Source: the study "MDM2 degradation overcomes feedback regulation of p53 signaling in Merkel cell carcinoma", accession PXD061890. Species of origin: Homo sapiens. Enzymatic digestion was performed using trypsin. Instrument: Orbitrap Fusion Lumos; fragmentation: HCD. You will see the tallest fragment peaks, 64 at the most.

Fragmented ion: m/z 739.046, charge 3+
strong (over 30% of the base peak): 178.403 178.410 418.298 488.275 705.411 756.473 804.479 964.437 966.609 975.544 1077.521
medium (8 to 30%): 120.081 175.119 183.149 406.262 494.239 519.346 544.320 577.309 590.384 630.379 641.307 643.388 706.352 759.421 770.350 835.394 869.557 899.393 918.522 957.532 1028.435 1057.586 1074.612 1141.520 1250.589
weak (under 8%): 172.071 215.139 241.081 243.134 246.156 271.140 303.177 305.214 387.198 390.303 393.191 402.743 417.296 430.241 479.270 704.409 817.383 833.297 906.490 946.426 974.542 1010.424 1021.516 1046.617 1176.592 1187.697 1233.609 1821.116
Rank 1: [+304.2071]-TLADVNGVIEEEFTM[+15.9949]AR
ID confidence: firm
Runners-up: n/a
Modifications: a TMTpro tag on the N-terminus and oxidation on M15 | Bond coverage: 16 of 16 | Species: Homo sapiens | Order taken from the database: none
Peak annotations: 175.119: y1; 246.156: y2; 393.191: y3; 494.239: y4; 641.307: y5; 770.350: y6; 899.393: y7; 1028.435: y8; 1141.520: y9; 406.262: b1; 519.346: b2; 590.384: b3; 705.411: b4; 804.479: b5; 918.522: b6; 975.544: b7; 1074.612: b8; 1187.697: b9; 430.241: y4-CH4SO; 577.309: y5-CH4SO; 706.352: y6-CH4SO; 835.394: y7-CH4SO; 964.437: y8-CH4SO; 1010.424: y8-H2O; 1077.521: y9-CH4SO; 1176.592: y10-CH4SO; 1233.609: y11-CH4SO; 957.532: b7-H2O; 1057.586: b8-NH3; 1046.617: a8; 172.071: internal NG; 215.139: internal IE-CO; 243.134: internal IE; 271.140: internal VNG; 120.081: imm. F; 305.214: whole tag